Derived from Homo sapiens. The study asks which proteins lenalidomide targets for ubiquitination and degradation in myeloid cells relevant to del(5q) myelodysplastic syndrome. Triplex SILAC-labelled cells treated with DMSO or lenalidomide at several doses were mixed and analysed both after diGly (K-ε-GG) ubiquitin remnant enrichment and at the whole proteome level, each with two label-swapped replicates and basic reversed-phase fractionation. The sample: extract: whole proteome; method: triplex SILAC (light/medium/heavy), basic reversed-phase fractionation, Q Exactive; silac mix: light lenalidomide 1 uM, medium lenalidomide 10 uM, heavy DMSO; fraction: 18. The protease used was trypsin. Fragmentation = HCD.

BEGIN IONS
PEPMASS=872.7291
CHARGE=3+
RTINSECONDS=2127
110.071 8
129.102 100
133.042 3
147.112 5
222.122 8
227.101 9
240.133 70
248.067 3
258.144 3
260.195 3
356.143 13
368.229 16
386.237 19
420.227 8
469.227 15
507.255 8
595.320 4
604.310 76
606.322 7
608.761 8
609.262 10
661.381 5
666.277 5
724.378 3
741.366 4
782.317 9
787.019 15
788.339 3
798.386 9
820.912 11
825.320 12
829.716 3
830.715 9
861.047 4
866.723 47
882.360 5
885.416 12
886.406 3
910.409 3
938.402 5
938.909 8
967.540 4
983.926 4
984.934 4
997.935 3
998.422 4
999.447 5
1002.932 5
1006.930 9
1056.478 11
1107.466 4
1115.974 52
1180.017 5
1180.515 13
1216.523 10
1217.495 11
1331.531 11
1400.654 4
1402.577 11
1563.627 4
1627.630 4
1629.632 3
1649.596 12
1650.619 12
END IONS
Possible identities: {"EKKPEELISC(cam)ADC(cam)GNSGHPSC(cam)LK": "high"}
Modifications: carbamidomethylation on C10, carbamidomethylation on C13 and carbamidomethylation on C21; Formula: C106H174N32O39S3; Explained intensity: 83%; Organism: Homo sapiens; Neutral mass: 2615.165 Da
Fragment assignments:
imm. H 110.071
y1-H2O 129.102
imm. C(cam) 133.042
y1 147.112
internal PE 227.101
b2-H2O 240.133
internal SC(cam) 248.067
b2 258.144
y2 260.195
internal PEE 356.143
b3-H2O 368.229
b3 386.237
y3 420.227
internal PEEL 469.227
y4 507.255
y5 604.310
y11²⁺ 608.761
y11²⁺+i 609.262
y12²⁺ 666.277
b6 741.366
y21³⁺ 787.019
y7 798.386
y15²⁺ 825.320
y22³⁺ 829.716
parent-H2O³⁺ 866.723
y8 885.416
b17²⁺ 938.402
b17²⁺+i 938.909
b8 967.540
b18-H2O²⁺ 997.935
b18-NH3²⁺ 998.422
y9 999.447
y18²⁺ 1002.932
b18²⁺ 1006.930
y10 1056.478
y20-NH3²⁺ 1107.466
y20²⁺ 1115.974
y21²⁺ 1180.017
y21²⁺+i 1180.515
y11 1216.523
y12 1331.531
b12 1400.654
y13 1402.577